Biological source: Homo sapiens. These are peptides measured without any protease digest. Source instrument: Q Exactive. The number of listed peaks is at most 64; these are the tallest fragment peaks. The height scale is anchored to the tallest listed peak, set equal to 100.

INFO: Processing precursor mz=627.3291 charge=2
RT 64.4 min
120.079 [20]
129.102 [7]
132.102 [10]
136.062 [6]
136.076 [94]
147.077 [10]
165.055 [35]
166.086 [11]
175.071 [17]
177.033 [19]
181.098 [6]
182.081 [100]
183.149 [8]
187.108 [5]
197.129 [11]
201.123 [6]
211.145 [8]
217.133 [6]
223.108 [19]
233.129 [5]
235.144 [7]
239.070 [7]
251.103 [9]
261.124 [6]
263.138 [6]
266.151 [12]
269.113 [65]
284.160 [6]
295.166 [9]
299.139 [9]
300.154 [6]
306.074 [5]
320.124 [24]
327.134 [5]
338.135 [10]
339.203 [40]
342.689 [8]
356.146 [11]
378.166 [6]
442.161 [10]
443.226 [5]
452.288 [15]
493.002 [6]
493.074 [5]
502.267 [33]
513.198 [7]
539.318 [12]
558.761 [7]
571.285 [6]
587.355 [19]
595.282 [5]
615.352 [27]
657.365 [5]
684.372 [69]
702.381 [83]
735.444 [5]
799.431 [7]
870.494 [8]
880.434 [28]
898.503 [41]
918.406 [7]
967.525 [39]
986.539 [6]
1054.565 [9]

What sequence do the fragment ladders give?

The precursor at m/z 627.3291, charge 2+, has a neutral mass of 1252.644 Da.

Reading from the C-terminal end, the y series starts at water plus a proton (19.018):
y1 182.081: +163.063 = Y
y2 269.113: +87.032 = S
y3 356.146: +87.033 = S
y(n) 880.434: +524.288 = a stretch of undetermined residues
The whole peptide (MH+) lies 373.22 above the last y ion, matching a stretch of undetermined residues

b ladder (N-terminus first), start = proton (1.007):
b2 261.124: +260.117 = possibly L/I + M(+15.99), or P + Y
b4 502.267: +241.143 = possibly L/I + Q
b5 615.352: +113.085 = L/I
b6 702.381: +87.029 = S
b7 799.431: +97.050 = P
b8 898.503: +99.072 = V
How far from the last b ion to MH+ minus water? 337.14 = a stretch of undetermined residues

From b 261.124, y 880.434 and the neutral mass: 113.10 = L/I
From b 502.267, y 880.434 and the neutral mass: 128.04 = Q

These steps get as far as (260.117 Da)LQLSPVSSY, leaving the gaps open. I and L are not distinguished.

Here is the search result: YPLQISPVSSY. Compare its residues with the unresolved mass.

YP weighs 260.116, for the gap of 260.117.
Calculated mass 1252.634 Da; observed 1252.644 Da.

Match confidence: very strong, 98%
What each peak is:
ion	m/z
y1	182.081
imm. Y	136.076
b6	702.381
b6-H2O	684.372
y2	269.113
b8	898.503
int(PLQ)	339.203
b9-H2O	967.525
b4	502.267
y8	880.434
b5	615.352
a5	587.355
int(SS)	175.071
int(PLQI)	452.288
int(PLQIS)	539.318
int(SPV-H2O)	266.151
y3	356.146
int(PV)	197.129
int(SS-CO)	147.077
y3-H2O	338.135
b10-H2O	1054.565
y2-H2O	251.103
int(PL)	211.145
int(PL-CO)	183.149
b7	799.431
int(SPV)	284.160
int(IS)	201.123
b2	261.124
a2	233.129
int(VS)	187.108